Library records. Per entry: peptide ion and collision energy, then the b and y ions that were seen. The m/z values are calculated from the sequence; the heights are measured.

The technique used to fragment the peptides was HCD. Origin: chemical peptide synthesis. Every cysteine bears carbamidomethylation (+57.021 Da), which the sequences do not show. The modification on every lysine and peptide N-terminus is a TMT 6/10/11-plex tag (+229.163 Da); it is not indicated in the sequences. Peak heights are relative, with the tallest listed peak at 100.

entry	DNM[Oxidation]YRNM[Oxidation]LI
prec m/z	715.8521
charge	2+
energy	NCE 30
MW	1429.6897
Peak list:
- 132.102 (3) <y(1)>,
- 245.186 (14) <y(2)>,
- 345.197 (100) <b(1)>,
- 392.221 (3) <y(3)>,
- 459.240 (18) <b(2)>,
- 463.224 (26) <b(5)(2+)>,
- 520.245 (21) <b(6)(2+)>,
- 593.763 (31) <b(7)(2+)>,
- 606.275 (17) <b(3)>,
- 650.305 (58) <b(8)(2+)>,
- 662.365 (16) <y(5)>,
- 769.339 (9) <b(4)>,
- 825.429 (8) <y(6)>,
- 1086.507 (12) <y(8)>
$$$$

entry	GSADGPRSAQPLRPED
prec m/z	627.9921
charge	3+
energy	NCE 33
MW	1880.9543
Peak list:
- 360.140 (6) <y(3)>,
- 435.735 (2) <b(7)(2+)>,
- 445.261 (1) <b(3)>,
- 560.288 (47) <b(4)>,
- 578.799 (8) <b(10)(2+)>,
- 617.309 (3) <b(5)>,
- 627.325 (12) <b(11)(2+)>,
- 633.333 (1) <y(11)(2+)>,
- 661.844 (100) <y(12)(2+)>,
- 683.867 (3) <b(12)(2+)>,
- 726.378 (6) <y(6)>,
- 854.437 (2) <y(7)>,
- 925.474 (1) <y(8)>,
- 1012.506 (3) <y(9)>
$$$$

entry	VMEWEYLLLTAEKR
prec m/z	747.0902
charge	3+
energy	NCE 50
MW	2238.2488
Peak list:
- 175.119 (42) <y(1)>,
- 266.692 (8) <y(2)(2+)>,
- 329.239 (68) <b(1)>,
- 331.213 (2) <y(3)(2+)>,
- 460.279 (40) <b(2)>,
- 530.340 (2) <y(7)(2+)>,
- 532.377 (16) <y(2)>,
- 589.322 (100) <b(3)>,
- 732.457 (3) <y(4)>,
- 775.401 (37) <b(4)>,
- 833.504 (6) <y(5)>,
- 904.444 (58) <b(5)>,
- 946.588 (8) <y(6)>,
- 1059.672 (5) <y(7)>,
- 1067.507 (11) <b(6)>,
- 1172.756 (2) <y(8)>,
- 1180.591 (2) <b(7)>
$$$$